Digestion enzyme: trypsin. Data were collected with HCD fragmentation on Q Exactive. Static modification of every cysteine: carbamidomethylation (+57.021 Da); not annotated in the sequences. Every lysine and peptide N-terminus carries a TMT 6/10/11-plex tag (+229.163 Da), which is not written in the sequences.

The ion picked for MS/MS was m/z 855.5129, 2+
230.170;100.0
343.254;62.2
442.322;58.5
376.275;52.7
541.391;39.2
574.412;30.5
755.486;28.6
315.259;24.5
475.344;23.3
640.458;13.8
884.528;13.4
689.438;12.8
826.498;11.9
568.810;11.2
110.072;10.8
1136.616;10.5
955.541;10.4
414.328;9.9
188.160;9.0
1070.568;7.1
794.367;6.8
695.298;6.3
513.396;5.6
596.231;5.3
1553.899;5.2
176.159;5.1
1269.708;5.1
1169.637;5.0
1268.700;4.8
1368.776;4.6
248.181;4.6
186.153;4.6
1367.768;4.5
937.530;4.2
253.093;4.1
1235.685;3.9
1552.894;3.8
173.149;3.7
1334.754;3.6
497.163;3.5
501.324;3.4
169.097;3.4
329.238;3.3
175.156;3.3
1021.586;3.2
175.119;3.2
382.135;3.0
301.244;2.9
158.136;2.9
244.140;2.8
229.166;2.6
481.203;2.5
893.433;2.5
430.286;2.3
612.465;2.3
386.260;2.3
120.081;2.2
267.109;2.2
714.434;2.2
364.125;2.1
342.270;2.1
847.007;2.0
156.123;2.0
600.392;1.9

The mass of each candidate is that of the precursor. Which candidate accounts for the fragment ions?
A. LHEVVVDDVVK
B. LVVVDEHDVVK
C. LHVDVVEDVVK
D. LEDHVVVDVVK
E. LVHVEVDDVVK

It's B: LVVVDEHDVVK. Number of matched b and y ions: 11 for A, 21 for B, 11 for C, 11 for D and 13 for E.

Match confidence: 99%
Annotation: imm(H) = 110.072; intact tag = 230.170; internal HD = 253.093; internal EH = 267.109; a(1) = 315.259; b(1) = 343.254; internal DEH-18 = 364.125; y(1) = 376.275; internal DEH = 382.135; a(2) = 414.328; b(2) = 442.322; y(2) = 475.344; internal VDEH = 481.203; internal DEHD = 497.163; a(3) = 513.396; b(3) = 541.391; b(8)^2 = 568.810; y(3) = 574.412; a(4) = 612.465; b(4) = 640.458; y(4) = 689.438; b(5) = 755.486; y(5) = 826.498; precursor-17^2 = 847.007; b(6) = 884.528; y(6)-18 = 937.530; y(6) = 955.541; b(7) = 1021.586; y(7) = 1070.568; b(8) = 1136.616; y(8) = 1169.637; b(9) = 1235.685; y(9) = 1268.700; y(9)+i = 1269.708; b(10) = 1334.754; y(10) = 1367.768; y(10)+i = 1368.776